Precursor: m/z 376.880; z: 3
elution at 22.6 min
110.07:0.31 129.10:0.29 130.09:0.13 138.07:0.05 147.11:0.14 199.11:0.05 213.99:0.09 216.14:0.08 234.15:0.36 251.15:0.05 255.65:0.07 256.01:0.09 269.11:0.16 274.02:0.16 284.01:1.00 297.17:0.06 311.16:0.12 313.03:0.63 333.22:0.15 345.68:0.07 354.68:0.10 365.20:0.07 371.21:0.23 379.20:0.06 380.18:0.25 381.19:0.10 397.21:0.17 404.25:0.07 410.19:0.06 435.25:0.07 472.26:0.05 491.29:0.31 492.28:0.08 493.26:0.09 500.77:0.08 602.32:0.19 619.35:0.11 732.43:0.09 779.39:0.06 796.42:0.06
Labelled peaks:
110.07: imm(H)
129.10: y1-H2O
130.09: y1-NH3
147.11: y1
199.11: b3^2
216.14: y2-H2O
234.15: y2
251.15: int. HI
255.65: b4^2
269.11: int. MH
311.16: b5-NH3^2
333.22: y3
354.68: b6-NH3^2
371.21: precursor-NH3^3
379.20: b3-H2O
380.18: b3-NH3
397.21: b3
404.25: y4
435.25: y8^2
491.29: y5
492.28: b4-H2O
493.26: b4-NH3
500.77: y9^2
602.32: y6-NH3
619.35: y6
732.43: y7
779.39: b7-NH3
796.42: b7
Suggested sequence: KMHIQSAVSK [confident, 99%]
Mods: none
Matched intensity: 62%
Cleavages seen: 9 of 9
From protein: Biorientation of chromosomes in cell division protein 1-like 1 (BOD1L1, Q8NFC6)
Organism: Homo sapiens
Stretches of unproven order: none

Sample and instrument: Source organism: Homo sapiens. Peptides were produced with trypsin as the protease. Fragmentation used: HCD.